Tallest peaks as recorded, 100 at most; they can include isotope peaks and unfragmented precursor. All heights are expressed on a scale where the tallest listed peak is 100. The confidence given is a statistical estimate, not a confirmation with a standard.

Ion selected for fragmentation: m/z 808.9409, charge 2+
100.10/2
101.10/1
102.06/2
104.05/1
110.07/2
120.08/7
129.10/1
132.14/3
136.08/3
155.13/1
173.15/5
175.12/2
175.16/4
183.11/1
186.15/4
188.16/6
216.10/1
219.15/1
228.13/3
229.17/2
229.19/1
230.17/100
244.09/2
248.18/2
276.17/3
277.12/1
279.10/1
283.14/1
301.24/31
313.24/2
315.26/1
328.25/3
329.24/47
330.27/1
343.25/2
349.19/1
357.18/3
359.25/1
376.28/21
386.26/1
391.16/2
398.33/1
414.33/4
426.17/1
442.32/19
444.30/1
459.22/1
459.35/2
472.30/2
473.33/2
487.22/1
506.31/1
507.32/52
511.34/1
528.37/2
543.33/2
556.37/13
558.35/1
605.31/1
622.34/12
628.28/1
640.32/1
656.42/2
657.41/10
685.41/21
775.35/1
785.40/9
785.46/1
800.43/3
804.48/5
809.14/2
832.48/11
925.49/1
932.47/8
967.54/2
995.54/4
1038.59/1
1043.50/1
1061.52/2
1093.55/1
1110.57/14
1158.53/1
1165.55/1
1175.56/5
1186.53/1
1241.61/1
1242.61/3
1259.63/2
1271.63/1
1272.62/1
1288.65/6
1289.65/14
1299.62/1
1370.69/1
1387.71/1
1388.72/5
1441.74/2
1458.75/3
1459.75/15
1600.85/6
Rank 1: [TMT6plex]-VLNEFYDMK[TMT6plex]
Confidence: firm
Molecular formula: C69[13C]8H119N13[15N]2O20S; Theoretical neutral mass: 1615.8686 Da; Explained intensity: 77%; Neutral mass: 1615.867 Da
Assigned peaks: immonium E 102.06, immonium M 104.05, immonium F 120.08, immonium Y 136.08, int. NE-CO 216.10, int. LN 228.13, whole tag 230.17, int. NE 244.09, int. EF 277.12, int. YD 279.10, a1 301.24, b1 329.24, int. LNE 357.18, y1-NH3 359.25, y1 376.28, int. NEF 391.16, a2 414.33, int. FYD 426.17, b2 442.32, y2 507.32, a3 528.37, b3 556.37, y3-NH3 605.31, y3 622.34, a4 657.41, b4 685.41, y4 785.40, precursor-NH3++ 800.43, a5 804.48, b5 832.48, y5 932.47, a6 967.54, b6 995.54, y6-H2O 1043.50, y6 1061.52, b7-NH3 1093.55, b7 1110.57, y7-NH3 1158.53, y7 1175.56, b8 1241.61, y8 1288.65

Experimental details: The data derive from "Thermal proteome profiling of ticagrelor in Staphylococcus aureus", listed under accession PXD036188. The sample was prepared from Staphylococcus aureus. Sample details: tmt mix: ticagrelor doses and temperatures (2D thermal proteome profiling). Proteolysis was carried out with trypsin. Recorded on Q Exactive.